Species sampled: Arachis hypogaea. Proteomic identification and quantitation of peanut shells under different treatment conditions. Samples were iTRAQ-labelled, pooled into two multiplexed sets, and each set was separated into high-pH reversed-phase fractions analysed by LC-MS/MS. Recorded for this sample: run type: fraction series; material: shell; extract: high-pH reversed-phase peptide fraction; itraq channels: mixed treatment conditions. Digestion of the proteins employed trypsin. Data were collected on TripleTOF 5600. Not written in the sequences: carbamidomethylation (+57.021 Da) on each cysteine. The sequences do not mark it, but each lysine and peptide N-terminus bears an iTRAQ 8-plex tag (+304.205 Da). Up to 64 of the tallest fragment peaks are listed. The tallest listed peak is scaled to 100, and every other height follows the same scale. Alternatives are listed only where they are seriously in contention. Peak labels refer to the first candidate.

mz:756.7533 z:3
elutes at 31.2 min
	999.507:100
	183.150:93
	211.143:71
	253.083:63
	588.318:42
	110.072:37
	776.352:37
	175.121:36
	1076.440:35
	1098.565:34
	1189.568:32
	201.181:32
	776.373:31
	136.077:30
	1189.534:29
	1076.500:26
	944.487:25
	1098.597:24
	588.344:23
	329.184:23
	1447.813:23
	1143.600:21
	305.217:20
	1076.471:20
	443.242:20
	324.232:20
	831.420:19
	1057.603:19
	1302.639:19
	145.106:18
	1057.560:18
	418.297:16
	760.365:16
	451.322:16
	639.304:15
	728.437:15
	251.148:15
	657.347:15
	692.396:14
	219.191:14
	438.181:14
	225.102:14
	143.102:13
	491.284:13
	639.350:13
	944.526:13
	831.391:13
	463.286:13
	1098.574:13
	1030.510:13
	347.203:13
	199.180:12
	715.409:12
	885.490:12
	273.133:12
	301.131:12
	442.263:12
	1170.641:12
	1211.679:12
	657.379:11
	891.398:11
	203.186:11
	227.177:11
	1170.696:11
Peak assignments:
175.121,y1
588.318,y4
760.365,y6
831.420,y7
944.487,y8
1057.560,y9
1170.641,y10
692.396,y12++
442.263,b1
657.347,b3
329.184,b3++
885.490,b5
443.242,b5++
999.507,b6
1098.574,b7
1211.679,b8
639.350,b3-H2O
110.072,immonium H
136.077,immonium Y
Candidate peptides:
1. HTNVENVLILAGDHLYR - 99%
Molecular formula: C94[13C]7H162N29[15N]O29 | Precursor error: +2.3 ppm | Explained intensity: 32% | Backbone bonds with an ion: 11 of 16 | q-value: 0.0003 | Measured neutral mass: 2267.238 Da | Order not fixed by the main ion series: T2-N3, V4-E5, G12-D13, H14-Y16